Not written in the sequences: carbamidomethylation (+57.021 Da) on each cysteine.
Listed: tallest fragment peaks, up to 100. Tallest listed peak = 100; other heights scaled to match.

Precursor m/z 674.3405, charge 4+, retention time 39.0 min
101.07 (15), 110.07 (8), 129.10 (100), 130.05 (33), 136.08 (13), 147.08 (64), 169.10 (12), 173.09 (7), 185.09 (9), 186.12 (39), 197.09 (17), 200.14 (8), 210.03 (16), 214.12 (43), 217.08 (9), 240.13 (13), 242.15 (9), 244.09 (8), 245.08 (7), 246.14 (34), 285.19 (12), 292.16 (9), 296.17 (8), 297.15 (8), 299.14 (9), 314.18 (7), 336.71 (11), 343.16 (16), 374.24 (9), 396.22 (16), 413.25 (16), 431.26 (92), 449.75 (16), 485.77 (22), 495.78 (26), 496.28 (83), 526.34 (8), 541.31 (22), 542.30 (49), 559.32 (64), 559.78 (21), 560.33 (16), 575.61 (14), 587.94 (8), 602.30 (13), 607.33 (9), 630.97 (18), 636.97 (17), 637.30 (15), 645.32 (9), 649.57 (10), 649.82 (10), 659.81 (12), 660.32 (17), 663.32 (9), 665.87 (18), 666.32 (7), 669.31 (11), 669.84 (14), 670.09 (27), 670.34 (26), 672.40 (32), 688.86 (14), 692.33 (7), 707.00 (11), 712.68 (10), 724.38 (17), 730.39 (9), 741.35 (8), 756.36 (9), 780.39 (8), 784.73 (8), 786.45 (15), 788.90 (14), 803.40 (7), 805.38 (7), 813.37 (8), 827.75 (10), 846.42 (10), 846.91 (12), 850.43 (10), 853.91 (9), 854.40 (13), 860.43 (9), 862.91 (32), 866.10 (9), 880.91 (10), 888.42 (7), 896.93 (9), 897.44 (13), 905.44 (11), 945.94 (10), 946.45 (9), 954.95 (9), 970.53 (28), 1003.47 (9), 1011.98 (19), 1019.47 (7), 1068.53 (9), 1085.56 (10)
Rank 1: VNEKMKTATDEAYKDPSNLQGKVQ - secure
Molecular formula: C114H188N32O41S
Calculated monoisotopic mass: 2693.3330 Da
Precursor error: -0.1 ppm
Matched intensity: 65%
Bonds covered: 20 of 23
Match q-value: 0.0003
From protein: Spectrin alpha chain, non-erythrocytic 1 (SPTAN1, Q13813)
Location: 589-612
Organism: Homo sapiens
Neutral mass: 2693.333 Da
Specificity: one end was not made by the enzyme
Interpreted peaks:
431.26  y4
559.32  y5
147.08  y1
542.30  y5-NH3
214.12  b2
186.12  a2
246.14  y2
130.05  y1-NH3
672.40  y6
862.91  b15 2+
970.53  y9
670.09  prec-NH3 4+
670.34  prec-NH3 4+ 13C
485.77  y9 2+
559.78  b10 2+
1011.98  b18 2+
660.32  b12 2+ 13C
197.09  b2-NH3
724.38  y13 2+
636.97  b17 3+
413.25  y4-H2O
343.16  b3
786.45  y7
101.07  imm(Q)
788.90  y14 2+
575.61  b15 3+
688.86  y12 2+
669.84  prec-H2O 4+
897.44  y16 2+ 13C
602.30  b5
854.40  b15-NH3 2+
136.08  imm(Y)
659.81  b12 2+
285.19  GKV internal
336.71  y6 2+
649.82  y23 4+ 13C
827.75  y22 3+
846.42  y15 2+
712.68  b19 3+
1085.56  y10
649.57  y23 4+
242.15  LQ internal
1068.53  b19 2+
374.24  y3
185.09  PS internal
730.39  b6
954.95  b17 2+
292.16  YK internal
896.93  y16 2+
853.91  b15-H2O 2+
607.33  y11 2+
217.08  TD internal
299.14  PSN internal
780.39  y14-NH3 2+
244.09  NE internal
784.73  y21 3+
741.35  b13 2+
314.18  QGK internal
888.42  y16-NH3 2+
245.08  DE internal
173.09  TA internal

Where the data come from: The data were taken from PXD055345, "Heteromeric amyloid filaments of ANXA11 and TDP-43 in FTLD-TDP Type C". Source species: Homo sapiens. The sample: material: prefrontal cortex, sarkosyl-insoluble filament extract; clinical group: FTLD-TDP type C; extract: sarkosyl-insoluble, chymotrypsin digest; fraction: 3. Protease used: chymotrypsin. The instrument in this experiment was Q Exactive Plus; ions were fragmented by HCD.